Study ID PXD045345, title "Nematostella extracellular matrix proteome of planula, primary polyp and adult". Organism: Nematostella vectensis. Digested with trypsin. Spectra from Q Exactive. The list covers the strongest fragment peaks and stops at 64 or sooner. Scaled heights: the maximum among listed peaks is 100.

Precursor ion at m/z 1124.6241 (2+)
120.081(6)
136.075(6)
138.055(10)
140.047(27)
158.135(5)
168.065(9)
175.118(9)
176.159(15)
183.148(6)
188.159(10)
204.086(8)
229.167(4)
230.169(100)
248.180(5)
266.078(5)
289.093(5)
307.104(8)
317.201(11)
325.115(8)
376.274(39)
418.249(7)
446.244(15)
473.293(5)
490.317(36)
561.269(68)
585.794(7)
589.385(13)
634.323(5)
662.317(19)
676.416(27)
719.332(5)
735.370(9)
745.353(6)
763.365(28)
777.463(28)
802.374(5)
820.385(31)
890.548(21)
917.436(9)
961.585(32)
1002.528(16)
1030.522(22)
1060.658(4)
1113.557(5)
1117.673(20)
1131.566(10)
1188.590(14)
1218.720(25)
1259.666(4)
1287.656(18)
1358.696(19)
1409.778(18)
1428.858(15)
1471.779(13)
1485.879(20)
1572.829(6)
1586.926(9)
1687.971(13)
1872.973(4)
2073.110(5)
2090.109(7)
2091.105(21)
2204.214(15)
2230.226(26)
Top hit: (tmt)-SEDTTGPITGVALTSVNK(tmt) [very strong, 99%]
PTMs: a TMT 6/10/11-plex tag on the N-terminus and a TMT 6/10/11-plex tag on K18 | Elemental formula: C91[13C]8H168N22[15N]2O34 | Precursor error: -1.2 ppm | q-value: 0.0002 | From protein: SEC7 domain-containing protein (NEMVEDRAFT_v1g136901, A7SXN1) | Protein positions: 76-93 | Precursor neutral mass: 2247.234 Da
Fragment annotation: 376.274 y1+ +K(tmt), 490.317 y2+ +N, 589.385 y3+ +V, 676.416 y4+ +S, 777.463 y5+ +T, 890.548 y6+ +L, 961.585 y7+ +A, 1060.658 y8+ +V, 1117.673 y9+ +G, 1218.720 y10+ +T, 1428.858 y12+ +PI, 1485.879 y13+ +G, 1586.926 y14+ +T, 1687.971 y15+ +T, 317.201 b1+ +(tmt)-S, 446.244 b2+ +E, 561.269 b3+ +D, 662.317 b4+ +T, 763.365 b5+ +T, 820.385 b6+ +G, 917.436 b7+ +P, 1030.522 b8+ +I, 1131.566 b9+ +T, 1188.590 b10+ +G, 1287.656 b11+ +V, 1358.696 b12+ +A, 1471.779 b13+ +L, 1572.829 b14+ +T, 1872.973 b17+ +SVN, 473.293 y2-NH3+, 745.353 b5-H2O+, 802.374 b6-H2O+, 1113.557 b9-H2O+, 418.249 a2+, 634.323 a4+, 735.370 a5+, 1002.528 a8+, 1259.666 a11+, 230.169 cleaved tag